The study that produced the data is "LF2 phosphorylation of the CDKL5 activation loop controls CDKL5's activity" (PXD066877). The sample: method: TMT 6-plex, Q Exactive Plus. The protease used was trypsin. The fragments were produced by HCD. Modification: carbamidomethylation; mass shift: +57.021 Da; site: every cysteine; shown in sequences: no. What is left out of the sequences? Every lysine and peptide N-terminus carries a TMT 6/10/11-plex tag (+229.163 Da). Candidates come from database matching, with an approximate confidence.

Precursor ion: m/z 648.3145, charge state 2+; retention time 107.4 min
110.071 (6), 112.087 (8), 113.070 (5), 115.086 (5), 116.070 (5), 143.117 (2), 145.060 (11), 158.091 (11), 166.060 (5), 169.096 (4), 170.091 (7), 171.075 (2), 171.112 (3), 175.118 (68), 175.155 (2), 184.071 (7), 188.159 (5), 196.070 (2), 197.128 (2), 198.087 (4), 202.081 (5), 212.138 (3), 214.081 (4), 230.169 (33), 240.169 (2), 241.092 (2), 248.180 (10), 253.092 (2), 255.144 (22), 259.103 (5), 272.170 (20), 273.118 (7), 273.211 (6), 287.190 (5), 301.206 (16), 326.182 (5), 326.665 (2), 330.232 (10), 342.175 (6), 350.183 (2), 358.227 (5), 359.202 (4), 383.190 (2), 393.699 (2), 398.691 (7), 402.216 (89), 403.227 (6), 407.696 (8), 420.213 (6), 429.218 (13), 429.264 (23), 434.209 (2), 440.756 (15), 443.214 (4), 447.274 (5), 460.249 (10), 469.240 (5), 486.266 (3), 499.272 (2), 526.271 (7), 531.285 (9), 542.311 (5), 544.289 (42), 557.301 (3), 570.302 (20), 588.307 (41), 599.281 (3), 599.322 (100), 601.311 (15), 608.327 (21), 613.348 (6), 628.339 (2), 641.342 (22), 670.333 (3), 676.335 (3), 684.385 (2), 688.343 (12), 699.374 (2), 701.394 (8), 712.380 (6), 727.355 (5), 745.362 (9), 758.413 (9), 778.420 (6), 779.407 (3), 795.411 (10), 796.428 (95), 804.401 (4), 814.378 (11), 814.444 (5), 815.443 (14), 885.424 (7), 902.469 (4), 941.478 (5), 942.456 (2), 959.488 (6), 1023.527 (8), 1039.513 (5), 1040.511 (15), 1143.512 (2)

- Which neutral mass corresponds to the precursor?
  The neutral mass is 1294.614 Da, from (m/z − 1.00728) × 2.

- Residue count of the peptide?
  10 residues long.

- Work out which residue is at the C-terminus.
  Residue: arginine (R).

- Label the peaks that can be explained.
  {"175.12": "y1", "403.23": "y3", "287.19": "b1", "402.22": "b2", "499.27": "b3", "570.30": "b4", "641.34": "b5", "712.38": "b6", "158.09": "y1-NH3", "273.12": "y2-NH3", "486.27": "y4-H3PO4", "557.30": "y5-H3PO4", "628.34": "y6-H3PO4", "699.37": "y7-H3PO4", "796.43": "y8-H3PO4", "795.41": "b7-H3PO4", "1023.53": "b9-H3PO4", "542.31": "a4", "613.35": "a5", "684.39": "a6", "599.32": "precursor-H3PO4(2+)", "169.10": "internal PA", "112.09": "R-NH3 immonium", "230.17": "cleaved tag"}

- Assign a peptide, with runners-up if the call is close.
  GDPAAAT(ph)LDR (secure, 99%)